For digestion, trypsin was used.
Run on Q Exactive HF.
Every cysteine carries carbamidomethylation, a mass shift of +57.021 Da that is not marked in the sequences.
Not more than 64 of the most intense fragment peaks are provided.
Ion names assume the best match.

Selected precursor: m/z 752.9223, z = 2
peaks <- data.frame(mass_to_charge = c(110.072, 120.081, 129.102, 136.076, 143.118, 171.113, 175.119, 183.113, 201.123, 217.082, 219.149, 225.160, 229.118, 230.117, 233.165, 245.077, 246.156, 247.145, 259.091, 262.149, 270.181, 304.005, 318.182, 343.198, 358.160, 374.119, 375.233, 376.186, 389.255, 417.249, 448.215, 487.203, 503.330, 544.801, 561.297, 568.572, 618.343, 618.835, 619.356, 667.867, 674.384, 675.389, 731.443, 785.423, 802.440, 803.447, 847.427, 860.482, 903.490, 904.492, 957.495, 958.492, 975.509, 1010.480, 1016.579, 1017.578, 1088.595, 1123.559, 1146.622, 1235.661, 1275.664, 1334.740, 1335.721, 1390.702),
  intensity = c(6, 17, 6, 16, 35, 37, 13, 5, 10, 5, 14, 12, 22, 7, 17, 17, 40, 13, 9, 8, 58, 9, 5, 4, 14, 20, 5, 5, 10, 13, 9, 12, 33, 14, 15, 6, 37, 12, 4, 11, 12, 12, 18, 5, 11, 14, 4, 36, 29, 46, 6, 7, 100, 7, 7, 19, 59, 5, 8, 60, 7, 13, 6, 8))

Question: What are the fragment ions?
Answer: y(1) +R = 175.12, y(2) +S = 262.15, y(3) +I = 375.23, y(4) +K = 503.33, y(6) +ID = 731.44, y(7) +E = 860.48, y(8) +D = 975.51, y(9) +I = 1088.60, y(9)++ = 544.80, y(10) +F = 1235.66, y(11) +V = 1334.74, y(11)++ = 667.87, b(2) +GI = 171.11, b(3) +V = 270.18, b(4) +F = 417.25, y(8)-H2O = 957.50, y(8)-NH3 = 958.49, a(2) = 143.12, a(4) = 389.26, int. IS-H2O = 183.11, int. IS = 201.12, int. DE-CO = 217.08, int. VF-CO = 219.15, int. ID = 229.12, int. DE = 245.08, int. VF = 247.15, int. IDE = 358.16, int. FID = 376.19, imm(F) = 120.08

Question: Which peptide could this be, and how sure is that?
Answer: GIVFIDEIDKISR
Estimated confidence: almost certain, 99%